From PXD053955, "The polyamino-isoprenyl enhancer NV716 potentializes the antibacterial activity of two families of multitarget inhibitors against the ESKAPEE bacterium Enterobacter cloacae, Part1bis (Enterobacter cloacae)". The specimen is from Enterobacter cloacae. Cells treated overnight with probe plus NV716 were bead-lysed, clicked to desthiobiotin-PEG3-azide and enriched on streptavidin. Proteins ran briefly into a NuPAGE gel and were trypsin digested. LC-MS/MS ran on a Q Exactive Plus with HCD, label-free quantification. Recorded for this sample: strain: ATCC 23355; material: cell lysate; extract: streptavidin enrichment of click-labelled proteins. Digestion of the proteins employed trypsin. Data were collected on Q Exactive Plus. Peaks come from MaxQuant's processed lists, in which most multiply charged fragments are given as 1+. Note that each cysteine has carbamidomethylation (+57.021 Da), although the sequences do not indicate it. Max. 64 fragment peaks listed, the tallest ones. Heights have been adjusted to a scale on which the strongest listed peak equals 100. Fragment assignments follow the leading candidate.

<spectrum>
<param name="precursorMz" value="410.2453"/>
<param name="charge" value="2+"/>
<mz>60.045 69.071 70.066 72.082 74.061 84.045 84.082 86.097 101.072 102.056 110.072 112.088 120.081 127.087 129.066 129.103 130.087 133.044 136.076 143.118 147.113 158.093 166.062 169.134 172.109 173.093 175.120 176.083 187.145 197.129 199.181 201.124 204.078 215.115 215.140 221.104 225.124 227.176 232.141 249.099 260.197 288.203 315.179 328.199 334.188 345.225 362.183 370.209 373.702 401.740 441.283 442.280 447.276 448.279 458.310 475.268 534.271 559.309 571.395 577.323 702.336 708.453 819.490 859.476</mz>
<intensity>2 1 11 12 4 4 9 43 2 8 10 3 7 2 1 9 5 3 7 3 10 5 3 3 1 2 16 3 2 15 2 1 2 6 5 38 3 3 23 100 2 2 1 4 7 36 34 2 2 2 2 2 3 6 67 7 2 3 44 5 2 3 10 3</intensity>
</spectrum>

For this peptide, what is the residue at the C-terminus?
Arginine, i.e. R.

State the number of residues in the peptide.
Peptide length = 7 residues.

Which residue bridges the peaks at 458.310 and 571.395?
Subtraction gives 113.085, which matches the residue mass of leucine or isoleucine (L/I) (113.084).

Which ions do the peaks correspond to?
m/z 175.120: y1 +R
m/z 345.225: y3 +VA
m/z 458.310: y4 +L
m/z 571.395: y5 +L
m/z 708.453: y6 +H
m/z 249.099: b2 +(-17.03)-QH
m/z 362.183: b3 +L
m/z 475.268: b4 +L
m/z 158.093: y1-17
m/z 328.199: y3-17
m/z 441.283: y4-17
m/z 84.045: a1
m/z 221.104: a2
m/z 334.188: a3
m/z 447.276: a4
m/z 819.490: parent
m/z 199.181: int(LL-28)
m/z 227.176: int(LL)
m/z 72.082: imm V
m/z 86.097: imm L/I
m/z 101.072: imm Q
m/z 110.072: imm H
m/z 112.088: imm R-17

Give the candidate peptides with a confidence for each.
(-17.03)-QHLLVAR
P(correct): 99%
Not ruled out: nothing close